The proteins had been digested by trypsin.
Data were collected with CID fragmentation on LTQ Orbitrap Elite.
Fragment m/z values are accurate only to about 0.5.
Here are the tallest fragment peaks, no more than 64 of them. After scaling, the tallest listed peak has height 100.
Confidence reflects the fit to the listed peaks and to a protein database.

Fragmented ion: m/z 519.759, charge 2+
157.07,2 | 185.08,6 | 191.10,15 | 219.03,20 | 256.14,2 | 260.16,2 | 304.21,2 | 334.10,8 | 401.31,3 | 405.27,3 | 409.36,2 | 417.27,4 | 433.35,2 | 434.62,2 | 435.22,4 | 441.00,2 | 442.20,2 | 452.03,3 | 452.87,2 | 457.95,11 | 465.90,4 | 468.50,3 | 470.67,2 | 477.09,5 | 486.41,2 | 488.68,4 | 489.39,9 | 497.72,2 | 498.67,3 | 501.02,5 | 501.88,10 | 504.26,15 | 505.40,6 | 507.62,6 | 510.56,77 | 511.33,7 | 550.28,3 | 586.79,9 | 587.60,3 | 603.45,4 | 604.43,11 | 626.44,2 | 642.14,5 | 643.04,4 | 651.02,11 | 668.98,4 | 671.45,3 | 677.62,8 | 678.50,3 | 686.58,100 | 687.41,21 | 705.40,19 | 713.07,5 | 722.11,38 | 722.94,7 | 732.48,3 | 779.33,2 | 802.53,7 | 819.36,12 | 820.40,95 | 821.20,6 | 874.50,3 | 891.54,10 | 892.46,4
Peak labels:
260.16 y2
489.39 y4
604.43 y5
705.40 y6
820.40 y7
891.54 y8
219.03 b2
334.10 b3
435.22 b4
550.28 b5
779.33 b7
417.27 b4-18
191.10 a2
510.56 p-18^2
Shortlist:
* FADTDTQIK - 98%
Monoisotopic mass: 1037.5029 Da
Matched intensity: 42%
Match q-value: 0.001
Residues the ladder does not order: T6-Q7, I8-K9